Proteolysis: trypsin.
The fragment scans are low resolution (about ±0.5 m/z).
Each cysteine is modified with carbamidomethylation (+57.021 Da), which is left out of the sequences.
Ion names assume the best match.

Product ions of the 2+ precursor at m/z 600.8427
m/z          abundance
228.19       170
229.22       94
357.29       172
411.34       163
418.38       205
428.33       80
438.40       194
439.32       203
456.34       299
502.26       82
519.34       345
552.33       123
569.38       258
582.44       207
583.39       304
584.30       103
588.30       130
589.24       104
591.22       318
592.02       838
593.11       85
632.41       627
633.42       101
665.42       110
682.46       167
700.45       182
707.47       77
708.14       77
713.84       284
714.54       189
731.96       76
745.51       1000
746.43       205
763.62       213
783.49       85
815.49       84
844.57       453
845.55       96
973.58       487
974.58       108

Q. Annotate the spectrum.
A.
y(4)	418.38
y(5) +T	519.34
y(6) +L	632.41
y(7) +L	745.51
y(8) +V	844.57
y(9) +E	973.58
b(2) +LN	228.19
b(3) +E	357.29
b(4) +V	456.34
b(5) +L	569.38
b(6) +L	682.46
b(7) +T	783.49
y(5)-NH3	502.26
b(4)-NH3	439.32
b(5)-NH3	552.33
b(6)-NH3	665.42
a(4)	428.33
parent-H2O++	592.02
y(6) M+1	633.42
y(7) M+1	746.43
y(8) M+1	845.55
y(9) M+1	974.58

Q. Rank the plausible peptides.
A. LNEVLLTAAEK (99%)

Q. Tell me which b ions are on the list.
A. b2, b3, b4, b5, b6 and b7.

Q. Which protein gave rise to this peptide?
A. Kynurenine 3-monooxygenase (KMO, A0A8W8HU96), residues 111 to 121; it is shared, with other genes numbering 1.

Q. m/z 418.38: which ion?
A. m/z 418.38 = y(4); the last 4 residues (AAEK), charge 1+.

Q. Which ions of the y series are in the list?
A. y4, y5, y6, y7, y8 and y9.